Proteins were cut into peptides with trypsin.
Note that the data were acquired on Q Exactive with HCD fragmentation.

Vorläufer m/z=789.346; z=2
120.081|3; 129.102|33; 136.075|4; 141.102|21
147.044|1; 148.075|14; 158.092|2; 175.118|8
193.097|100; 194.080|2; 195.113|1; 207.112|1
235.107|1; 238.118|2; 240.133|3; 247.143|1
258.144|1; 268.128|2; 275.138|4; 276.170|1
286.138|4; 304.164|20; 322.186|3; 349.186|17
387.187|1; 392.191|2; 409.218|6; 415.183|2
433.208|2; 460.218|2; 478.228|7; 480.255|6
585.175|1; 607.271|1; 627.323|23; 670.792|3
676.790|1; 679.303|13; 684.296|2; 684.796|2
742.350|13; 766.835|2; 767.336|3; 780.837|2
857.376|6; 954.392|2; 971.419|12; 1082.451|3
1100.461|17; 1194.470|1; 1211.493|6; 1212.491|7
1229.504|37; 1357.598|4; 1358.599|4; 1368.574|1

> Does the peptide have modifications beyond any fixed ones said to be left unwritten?
Yes. Modification entry: carbamidomethylation on the N-terminus.

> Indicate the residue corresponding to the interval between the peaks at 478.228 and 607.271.
The two peaks differ by 129.043; this matches glutamate (E), residue mass 129.043.

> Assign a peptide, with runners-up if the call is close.
1. [Carbamidomethyl]-YKEENDDFASFR: probable

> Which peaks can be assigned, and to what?
120.081 (imm(F)), 136.075 (imm(Y)), 158.092 (y1-NH3), 175.118 (y1), 193.097 (a1), 207.112 (int SF-CO), 235.107 (int SF), 240.133 (int KE-H2O), 258.144 (int KE), 322.186 (y2), 349.186 (b2), 387.187 (int KEE), 392.191 (y3-NH3), 409.218 (y3), 460.218 (b3-H2O), 478.228 (b3), 480.255 (y4), 607.271 (b4), 627.323 (y5), 670.792 (y11-NH3++), 679.303 (y11++), 742.350 (y6), 780.837 (prec-NH3++), 857.376 (y7), 954.392 (y8-NH3), 971.419 (y8), 1082.451 (y9-H2O), 1100.461 (y9), 1211.493 (y10-H2O), 1212.491 (y10-H2O M+1), 1229.504 (y10), 1357.598 (y11), 1358.599 (y11 M+1)

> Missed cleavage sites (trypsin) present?
Missed sites: 1, after K2.

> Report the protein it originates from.
Histidine-rich glycoprotein (HRG, P04196), residues 165 to 176.